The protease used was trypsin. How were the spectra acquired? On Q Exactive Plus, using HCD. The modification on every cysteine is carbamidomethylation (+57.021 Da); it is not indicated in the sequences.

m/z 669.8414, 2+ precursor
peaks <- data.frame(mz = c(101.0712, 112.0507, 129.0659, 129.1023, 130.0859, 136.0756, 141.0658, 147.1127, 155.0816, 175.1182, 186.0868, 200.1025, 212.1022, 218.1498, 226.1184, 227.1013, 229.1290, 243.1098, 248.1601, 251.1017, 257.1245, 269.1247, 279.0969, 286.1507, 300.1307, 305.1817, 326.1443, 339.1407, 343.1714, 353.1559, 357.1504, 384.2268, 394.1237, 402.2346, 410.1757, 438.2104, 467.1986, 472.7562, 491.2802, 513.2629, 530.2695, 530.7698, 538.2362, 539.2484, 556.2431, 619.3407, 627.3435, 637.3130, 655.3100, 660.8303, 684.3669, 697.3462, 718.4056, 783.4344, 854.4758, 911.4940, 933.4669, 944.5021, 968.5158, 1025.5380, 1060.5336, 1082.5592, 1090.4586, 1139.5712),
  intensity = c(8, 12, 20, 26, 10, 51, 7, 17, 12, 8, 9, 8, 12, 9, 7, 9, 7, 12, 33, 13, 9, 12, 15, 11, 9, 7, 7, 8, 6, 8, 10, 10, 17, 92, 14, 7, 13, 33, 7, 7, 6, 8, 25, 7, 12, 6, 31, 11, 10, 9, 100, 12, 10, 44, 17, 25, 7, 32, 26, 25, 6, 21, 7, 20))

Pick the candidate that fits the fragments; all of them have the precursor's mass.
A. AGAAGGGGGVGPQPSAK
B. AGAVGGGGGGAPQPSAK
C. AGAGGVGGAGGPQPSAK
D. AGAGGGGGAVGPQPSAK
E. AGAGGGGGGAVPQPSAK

Which one? D, AGAGGGGGAVGPQPSAK. Ion matches (b and y): 12 for A, 8 for B, 14 for C, 18 for D and 15 for E.

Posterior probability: 0.99
Peak assignments:
  147.1127 y1 +K
  218.1498 y2 +A
  305.1817 y3 +S
  402.2346 y4 +P
  627.3435 y6 +PQ
  684.3669 y7 +G
  783.4344 y8 +V
  854.4758 y9 +A
  911.4940 y10 +G
  968.5158 y11 +G
  1025.5380 y12 +G
  1082.5592 y13 +G
  1139.5712 y14 +G
  129.0659 b2 +AG
  200.1025 b3 +A
  257.1245 b4 +G
  556.2431 b9
  655.3100 b10 +V
  129.1023 y1-H2O
  130.0859 y1-NH3
  384.2268 y4-H2O
  353.1559 b6-H2O
  410.1757 b7-H2O
  467.1986 b8-H2O
  538.2362 b9-H2O
  101.0712 a2
  229.1290 a4
  660.8303 p-H2O²⁺
  155.0816 int(GP)
  186.0868 int(GAG)
  226.1184 int(PQ)
  243.1098 int(GAGG)